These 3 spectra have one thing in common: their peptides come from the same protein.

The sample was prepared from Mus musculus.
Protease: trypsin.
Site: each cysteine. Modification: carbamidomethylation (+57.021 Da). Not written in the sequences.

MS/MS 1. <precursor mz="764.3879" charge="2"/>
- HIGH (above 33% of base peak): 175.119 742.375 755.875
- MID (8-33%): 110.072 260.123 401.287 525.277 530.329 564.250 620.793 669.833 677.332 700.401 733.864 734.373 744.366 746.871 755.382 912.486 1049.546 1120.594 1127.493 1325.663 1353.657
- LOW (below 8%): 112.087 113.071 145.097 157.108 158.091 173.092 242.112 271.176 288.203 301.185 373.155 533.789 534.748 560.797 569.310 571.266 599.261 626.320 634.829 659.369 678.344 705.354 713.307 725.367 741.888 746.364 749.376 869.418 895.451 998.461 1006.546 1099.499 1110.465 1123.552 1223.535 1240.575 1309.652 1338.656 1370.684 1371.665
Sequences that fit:
- TASMAHNREELLR: secure
Fragment assignments: y1 at 175.119, y2 at 288.203, y3 at 401.287, y4 at 530.329, y5 at 659.369, y8++ at 533.789, y9++ at 569.310, y10++ at 634.829, y11++ at 678.344, b2 at 173.092, b3 at 260.123, b6 at 599.261, b7 at 713.307, b9 at 998.461, b10 at 1127.493, b10++ at 564.250, b11 at 1240.575, b11++ at 620.793, b12 at 1353.657, b12++ at 677.332, y1-H2O at 157.108, y1-NH3 at 158.091, y2-NH3 at 271.176, y7-NH3 at 912.486, y8-NH3 at 1049.546, y8-NH3++ at 525.277, y9-NH3 at 1120.594, y9-NH3++ at 560.797, y10-NH3++ at 626.320, y11-NH3 at 1338.656, y11-NH3++ at 669.833, y12-NH3++ at 705.354, b3-H2O at 242.112, b4-H2O at 373.155, b10-NH3 at 1110.465, b11-NH3 at 1223.535, a2 at 145.097, a6 at 571.266, a10 at 1099.499, a12 at 1325.663, parent-H2O++ at 755.382, parent-NH3++ at 755.875, Imm-H at 110.072, Imm-R-NH3 at 112.087

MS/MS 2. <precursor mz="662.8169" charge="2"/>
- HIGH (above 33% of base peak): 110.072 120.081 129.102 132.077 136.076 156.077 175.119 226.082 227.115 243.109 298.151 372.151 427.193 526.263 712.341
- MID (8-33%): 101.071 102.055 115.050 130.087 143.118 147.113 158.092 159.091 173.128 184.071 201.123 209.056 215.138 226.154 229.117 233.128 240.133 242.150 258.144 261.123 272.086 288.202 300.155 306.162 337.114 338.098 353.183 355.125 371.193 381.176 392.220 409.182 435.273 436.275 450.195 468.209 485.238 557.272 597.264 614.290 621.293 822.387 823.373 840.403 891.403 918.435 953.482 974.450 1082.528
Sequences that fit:
- NQELQWVEAAH: secure
Fragment assignments: y1 at 156.077, y2 at 227.115, y3 at 298.151, y4 at 427.193, y5 at 526.263, y6 at 712.341, y7 at 840.403, y8 at 953.482, y9 at 1082.528, b2 at 243.109, b3 at 372.151, b4 at 485.238, y4-H2O at 409.182, y7-H2O at 822.387, y7-NH3 at 823.373, b2-NH3 at 226.082, b3-NH3 at 355.125, b4-NH3 at 468.209, internal-VE-CO at 201.123, internal-VE at 229.117, internal-LQ at 242.150, internal-VEA at 300.155, internal-QEL-H2O at 353.183, internal-QEL at 371.193, internal-ELQW at 557.272, Imm-Q at 101.071, Imm-E at 102.055, Imm-H at 110.072, Imm-W at 159.091

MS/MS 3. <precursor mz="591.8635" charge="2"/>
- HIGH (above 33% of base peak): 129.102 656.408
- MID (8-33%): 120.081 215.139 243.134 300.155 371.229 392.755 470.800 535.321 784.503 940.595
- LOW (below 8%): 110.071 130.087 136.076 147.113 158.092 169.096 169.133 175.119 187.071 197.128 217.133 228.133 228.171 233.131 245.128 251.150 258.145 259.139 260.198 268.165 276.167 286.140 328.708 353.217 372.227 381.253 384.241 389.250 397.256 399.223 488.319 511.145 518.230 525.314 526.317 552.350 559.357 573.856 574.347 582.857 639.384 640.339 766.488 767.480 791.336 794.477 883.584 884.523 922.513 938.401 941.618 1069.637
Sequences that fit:
- LEGVKPAVLTR: secure
Fragment assignments: y1 at 175.119, y2 at 276.167, y3 at 389.250, y4 at 488.319, y5 at 559.357, y6 at 656.408, y6++ at 328.708, y7 at 784.503, y7++ at 392.755, y9 at 940.595, y9++ at 470.800, y10 at 1069.637, y10++ at 535.321, b2 at 243.134, b3 at 300.155, b4 at 399.223, b8 at 794.477, y1-NH3 at 158.092, y2-NH3 at 259.139, y3-NH3 at 372.227, y6-NH3 at 639.384, y7-H2O at 766.488, y7-NH3 at 767.480, y7-NH3++ at 384.241, y10-H2O++ at 526.317, a2 at 215.139, a4 at 371.229, parent-H2O++ at 582.857, internal-PA at 169.096, internal-EG at 187.071, internal-VK at 228.171, internal-PAV at 268.165, internal-EGV at 286.140

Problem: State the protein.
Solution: Band 3 anion transport protein (Slc4a1, P04919).

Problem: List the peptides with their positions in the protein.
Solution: NQELQWVEAAH (84-94), LEGVKPAVLTR (184-194), TASMAHNREELLR (310-322).

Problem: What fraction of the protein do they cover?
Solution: 4% of the protein: 35 of 929 residues.